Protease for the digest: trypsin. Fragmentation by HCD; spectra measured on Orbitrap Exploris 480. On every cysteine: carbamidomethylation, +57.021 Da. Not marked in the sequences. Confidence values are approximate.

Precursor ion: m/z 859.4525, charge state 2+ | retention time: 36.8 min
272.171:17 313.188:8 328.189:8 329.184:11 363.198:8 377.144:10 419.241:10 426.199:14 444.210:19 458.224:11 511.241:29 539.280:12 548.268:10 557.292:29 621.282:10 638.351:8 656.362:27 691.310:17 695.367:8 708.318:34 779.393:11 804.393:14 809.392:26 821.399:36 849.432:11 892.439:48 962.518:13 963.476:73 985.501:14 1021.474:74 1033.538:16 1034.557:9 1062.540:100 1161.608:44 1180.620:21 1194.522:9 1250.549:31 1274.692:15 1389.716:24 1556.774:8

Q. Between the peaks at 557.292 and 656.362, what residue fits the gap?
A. The spacing comes out at 99.070. That corresponds to valine (V), residue mass 99.068.

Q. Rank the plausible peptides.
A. SAAVDLVVAAISEESTR
Match probability: 0.99

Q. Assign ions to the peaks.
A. 328.19 -> int(VDL); 329.18 -> b(4); 363.20 -> y(3); 426.20 -> b(5)-H2O; 444.21 -> b(5); 539.28 -> b(6)-H2O; 557.29 -> b(6); 621.28 -> y(5); 638.35 -> b(7)-H2O; 656.36 -> b(7); 695.37 -> y(13)++; 708.32 -> y(6); 821.40 -> y(7); 892.44 -> y(8); 963.48 -> y(9); 1062.54 -> y(10); 1161.61 -> y(11); 1274.69 -> y(12); 1389.72 -> y(13)
Probable second peptide in the scan: LVMAPEHAIAFFGGDPDNFEFPR (3+, m/z 859.75): 272.17 -> y(2); 419.24 -> y(3); 809.39 -> y(6); 849.43 -> b(8); 962.52 -> b(9); 1021.47 -> y(8); 1180.62 -> b(11); 1250.55 -> y(11)